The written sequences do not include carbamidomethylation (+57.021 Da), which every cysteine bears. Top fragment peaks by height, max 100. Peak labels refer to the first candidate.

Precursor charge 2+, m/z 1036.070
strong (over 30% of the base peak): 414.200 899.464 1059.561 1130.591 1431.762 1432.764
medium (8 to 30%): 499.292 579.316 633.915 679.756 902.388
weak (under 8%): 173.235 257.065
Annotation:
b4: 414.200
y10: 1059.561
y11: 1130.591
y14: 1431.762
y14 M+1: 1432.764
Peptide: IQGDIITTVAGQDLVDALTK (60%)
Precursor neutral mass: 2070.125 Da

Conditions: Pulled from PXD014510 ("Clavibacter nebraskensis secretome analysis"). Sample from Clavibacter nebraskensis NCPPB 2581. Secretomes of a highly aggressive and a weakly aggressive Clavibacter nebraskensis strain were compared after growth in host (corn) and non-host (tomato) xylem sap. The design crosses two strains with two xylem sap media, with biological replicates, analysed by bottom-up proteomics. Experimental condition: material: bacterial secretome; strain: DOAB232 (weakly aggressive); medium: tomato xylem sap (non-host). The proteins had been digested by trypsin. Spectrometer: Q Exactive.